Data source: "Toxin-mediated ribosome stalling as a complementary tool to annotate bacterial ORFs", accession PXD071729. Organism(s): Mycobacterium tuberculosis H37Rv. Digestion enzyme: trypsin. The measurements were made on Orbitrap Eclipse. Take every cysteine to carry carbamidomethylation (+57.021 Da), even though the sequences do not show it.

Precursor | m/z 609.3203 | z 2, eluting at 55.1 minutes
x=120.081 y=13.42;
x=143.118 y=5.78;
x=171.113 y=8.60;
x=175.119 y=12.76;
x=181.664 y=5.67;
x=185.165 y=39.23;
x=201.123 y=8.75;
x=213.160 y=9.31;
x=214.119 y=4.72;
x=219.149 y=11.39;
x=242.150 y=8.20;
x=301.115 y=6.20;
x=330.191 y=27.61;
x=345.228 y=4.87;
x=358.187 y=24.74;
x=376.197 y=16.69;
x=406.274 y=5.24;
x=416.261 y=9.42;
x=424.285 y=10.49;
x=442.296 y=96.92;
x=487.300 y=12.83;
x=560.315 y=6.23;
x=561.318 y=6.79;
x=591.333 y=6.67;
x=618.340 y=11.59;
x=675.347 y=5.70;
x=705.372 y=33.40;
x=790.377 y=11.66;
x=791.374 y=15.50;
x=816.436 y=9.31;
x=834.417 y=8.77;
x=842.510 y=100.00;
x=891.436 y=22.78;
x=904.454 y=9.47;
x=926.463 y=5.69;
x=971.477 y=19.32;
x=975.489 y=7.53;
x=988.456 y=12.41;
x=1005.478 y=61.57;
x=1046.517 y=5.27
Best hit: LVNGESMAAVAR, probability 99%
Elemental formula: C50H88N16O17S
Calculated monoisotopic mass: 1216.6234 Da
Error: +2.2 ppm
Bonds covered: 9 of 11
Protein's organism: Mycobacterium tuberculosis
Order not shown by the fragments: L1-V2, V10-A11
Fragment assignments: 175.119 (y1), 345.228 (y3), 416.261 (y4), 487.300 (y5), 618.340 (y6), 705.372 (y7), 834.417 (y8), 891.436 (y9), 1005.478 (y10), 213.160 (b2), 988.456 (y10-NH3), 185.165 (a2), 242.150 (AAV internal), 301.115 (NGE internal)